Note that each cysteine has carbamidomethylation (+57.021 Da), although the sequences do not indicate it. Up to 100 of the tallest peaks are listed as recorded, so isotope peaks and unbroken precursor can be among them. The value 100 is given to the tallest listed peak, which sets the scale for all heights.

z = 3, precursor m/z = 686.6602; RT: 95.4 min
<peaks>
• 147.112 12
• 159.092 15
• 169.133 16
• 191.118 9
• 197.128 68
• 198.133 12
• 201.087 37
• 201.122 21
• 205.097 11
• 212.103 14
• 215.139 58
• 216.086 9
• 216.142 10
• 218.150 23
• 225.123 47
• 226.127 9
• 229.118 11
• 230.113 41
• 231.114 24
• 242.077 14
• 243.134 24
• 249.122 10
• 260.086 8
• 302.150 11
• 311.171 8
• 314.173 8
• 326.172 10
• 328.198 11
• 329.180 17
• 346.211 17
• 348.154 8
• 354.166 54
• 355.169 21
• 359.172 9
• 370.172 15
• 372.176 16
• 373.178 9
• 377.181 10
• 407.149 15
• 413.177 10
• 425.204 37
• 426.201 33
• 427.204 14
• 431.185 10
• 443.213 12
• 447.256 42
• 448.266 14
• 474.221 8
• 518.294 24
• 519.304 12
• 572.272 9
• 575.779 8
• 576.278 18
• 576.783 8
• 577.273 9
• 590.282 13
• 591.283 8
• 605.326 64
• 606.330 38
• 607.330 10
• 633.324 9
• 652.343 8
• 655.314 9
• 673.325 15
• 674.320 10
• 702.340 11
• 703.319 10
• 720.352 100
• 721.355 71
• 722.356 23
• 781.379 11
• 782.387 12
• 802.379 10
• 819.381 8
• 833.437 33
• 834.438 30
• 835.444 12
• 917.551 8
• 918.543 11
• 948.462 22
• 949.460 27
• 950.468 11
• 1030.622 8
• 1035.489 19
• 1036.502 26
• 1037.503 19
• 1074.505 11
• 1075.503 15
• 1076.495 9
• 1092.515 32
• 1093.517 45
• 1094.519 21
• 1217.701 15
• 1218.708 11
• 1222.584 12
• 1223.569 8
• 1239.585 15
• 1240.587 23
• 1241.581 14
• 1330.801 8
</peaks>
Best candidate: ELEAFTQFGSDLDSATQAK - 99%
Chemical formula: C89H136N22O34
Precursor mass error: -0.1 ppm
Explained intensity: 64%
Bonds covered: 16 of 18
Observed mass: 2056.959 Da
Annotated peaks:
| m/z | ion |
|---|---|
| 720.352 | y7 |
| 721.355 | y7 13C |
| 605.326 | y6 |
| 215.139 | a2 |
| 354.166 | b3-H2O |
| 225.123 | b2-H2O |
| 447.256 | y4 |
| 230.113 | internal TQ |
| 606.330 | y6 13C |
| 425.204 | b4-H2O |
| 201.087 | internal EA |
| 833.437 | y8 |
| 1092.515 | y11 |
| 834.438 | y8 13C |
| 231.114 | internal FT-H2O |
| 243.134 | b2 |
| 518.294 | y5 |
| 218.150 | y2 |
| 722.356 | y7 13C2 |
| 948.462 | y9 |
| 201.122 | y2-NH3 |
| 355.169 | b3-H2O 13C |
| 1035.489 | y10 |
| 346.211 | y3 |
| 329.180 | y3-NH3 |
| 372.176 | b3 |
| 673.325 | b6-H2O |
| 1239.585 | y12 |
| 242.077 | internal GSD-H2O |
| 212.103 | internal TQ-H2O |
| 590.282 | b5 |
| 835.444 | y8 13C2 |
| 443.213 | b4 |
| 147.112 | y1 |
| 702.340 | y7-H2O |
| 205.097 | internal FG |
| 229.118 | internal DL |
| 328.198 | y3-H2O |
| 1074.505 | y11-H2O |
| 216.142 | a2 13C |
| 703.319 | y7-NH3 |
| 249.122 | internal FT |
| 607.330 | y6 13C2 |
| 377.181 | internal FTQ |
| 572.272 | b5-H2O |
| 359.172 | internal FTQ-H2O |
| 373.178 | b3 13C |
| 226.127 | b2-H2O 13C |
| 348.154 | internal EAF |
| 260.086 | internal GSD |
| 314.173 | internal LEA |
| 819.381 | b7 |
| 591.283 | b5 13C |
Probably mixed in: SKDHAIEPSANLVPVNDPTLLWINSGVATLKK, charge 5, m/z 686.38; its peaks: b6 652.343, b7 781.379, y10 1030.622, b10 1036.502

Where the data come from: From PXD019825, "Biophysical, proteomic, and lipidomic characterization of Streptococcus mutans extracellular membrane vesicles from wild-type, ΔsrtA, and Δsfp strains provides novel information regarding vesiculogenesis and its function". Sample from Streptococcus mutans serotype C. The sample: material: cytoplasmic membrane; medium: Terleckyj defined medium; genotype: srtA deletion. Cleaved with trypsin. The mass spectrometer used for acquisition was Q Exactive HF.